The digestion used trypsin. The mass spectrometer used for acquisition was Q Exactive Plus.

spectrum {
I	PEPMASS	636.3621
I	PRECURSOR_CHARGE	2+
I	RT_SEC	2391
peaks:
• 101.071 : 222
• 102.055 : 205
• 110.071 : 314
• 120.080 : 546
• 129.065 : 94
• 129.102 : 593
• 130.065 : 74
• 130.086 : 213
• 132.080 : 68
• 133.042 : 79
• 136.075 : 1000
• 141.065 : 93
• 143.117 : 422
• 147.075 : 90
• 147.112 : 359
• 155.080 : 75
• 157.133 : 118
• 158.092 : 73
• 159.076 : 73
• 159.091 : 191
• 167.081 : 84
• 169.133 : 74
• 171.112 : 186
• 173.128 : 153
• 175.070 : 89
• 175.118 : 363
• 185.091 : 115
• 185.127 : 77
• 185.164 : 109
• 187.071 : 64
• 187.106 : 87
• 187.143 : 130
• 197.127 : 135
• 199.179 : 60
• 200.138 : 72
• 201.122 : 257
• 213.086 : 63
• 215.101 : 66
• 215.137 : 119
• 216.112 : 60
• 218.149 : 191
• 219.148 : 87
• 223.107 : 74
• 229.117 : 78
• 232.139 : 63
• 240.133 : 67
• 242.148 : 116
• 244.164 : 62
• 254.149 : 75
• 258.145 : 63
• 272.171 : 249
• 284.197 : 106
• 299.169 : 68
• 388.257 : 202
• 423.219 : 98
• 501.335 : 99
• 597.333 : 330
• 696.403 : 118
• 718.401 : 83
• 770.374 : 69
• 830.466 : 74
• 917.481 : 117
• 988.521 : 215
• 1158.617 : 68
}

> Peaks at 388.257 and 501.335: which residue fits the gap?
For a gap of 113.078, the match is leucine or isoleucine (L/I), with residue mass 113.084.

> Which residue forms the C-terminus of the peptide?
Lysine (K).

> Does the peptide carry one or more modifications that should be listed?
Reportable modification: yes; carbamidomethylation on C5.

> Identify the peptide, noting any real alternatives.
IGIAC(+57.02)QQIGIAK (confidence 0.99)

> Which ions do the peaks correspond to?
101.071 -> imm. Q | 129.102 -> y1-18 | 130.086 -> y1-17 | 133.042 -> imm. C(cam) | 143.117 -> a2 | 147.112 -> y1 | 171.112 -> b2 | 200.138 -> y2-18 | 201.122 -> y2-17 | 218.149 -> y2 | 242.148 -> GIA internal | 284.197 -> b3 | 299.169 -> QIG internal | 388.257 -> y4 | 501.335 -> y5 | 917.481 -> y8 | 988.521 -> y9 | 1158.617 -> y11